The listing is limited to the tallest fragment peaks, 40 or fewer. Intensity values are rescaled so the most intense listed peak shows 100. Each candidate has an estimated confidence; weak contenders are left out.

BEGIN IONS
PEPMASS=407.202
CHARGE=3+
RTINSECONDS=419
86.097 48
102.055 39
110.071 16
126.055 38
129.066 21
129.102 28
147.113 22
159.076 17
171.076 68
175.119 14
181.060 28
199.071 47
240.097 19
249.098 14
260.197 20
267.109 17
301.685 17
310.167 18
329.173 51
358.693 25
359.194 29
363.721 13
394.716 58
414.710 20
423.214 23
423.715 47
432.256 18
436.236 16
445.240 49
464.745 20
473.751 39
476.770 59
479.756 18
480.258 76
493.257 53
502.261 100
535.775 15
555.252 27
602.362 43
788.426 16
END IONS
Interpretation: ESGGTGEGLERK [99%]
Modified residues: none; Elemental formula: C48H82N16O21; Monoisotopic mass: 1218.5840 Da; Backbone bonds with an ion: 7 of 11
What each peak is:
y1	147.113
y3	432.256
y5	602.362
y5++	301.685
y7	788.426
y7++	394.716
y8++	445.240
y9++	473.751
y10++	502.261
y1-H2O	129.102
y8-H2O++	436.236
y9-H2O++	464.745
y10-H2O++	493.257
b2-H2O	199.071
a1	102.055
GT internal	159.076
imm. L/I	86.097

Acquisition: The sample was obtained from Homo sapiens. Recorded for this sample: strain: U2OS; treatment: hydroxyurea; time: 2 h; extract: His10-SUMO-2 conjugate purification (denaturing). Digestion enzyme: trypsin. Fragmented by HCD.